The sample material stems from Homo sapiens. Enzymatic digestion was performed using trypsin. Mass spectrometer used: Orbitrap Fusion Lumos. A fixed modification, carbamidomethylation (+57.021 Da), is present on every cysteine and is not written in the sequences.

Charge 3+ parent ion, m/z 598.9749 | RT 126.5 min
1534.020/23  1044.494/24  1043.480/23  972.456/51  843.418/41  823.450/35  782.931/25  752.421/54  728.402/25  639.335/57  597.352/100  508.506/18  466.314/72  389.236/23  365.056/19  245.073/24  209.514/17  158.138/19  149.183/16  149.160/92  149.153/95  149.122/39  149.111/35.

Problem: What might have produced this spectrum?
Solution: RLPVMMDEALSYLEK
Est. probability: 99%

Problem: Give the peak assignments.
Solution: 389.236 [y3+], 639.335 [y5+], 752.421 [y6+], 823.450 [y7+], 466.314 [b4+], 597.352 [b5+], 728.402 [b6+], 843.418 [b7+], 972.456 [b8+]

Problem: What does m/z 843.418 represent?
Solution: m/z 843.418 represents b7+, namely the first 7 residues (RLPVMMD), charge 1+.

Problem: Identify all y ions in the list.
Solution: y3, y5, y6 and y7.

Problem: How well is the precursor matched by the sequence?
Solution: -1.5 ppm, based on a calculated m/z of 598.9758.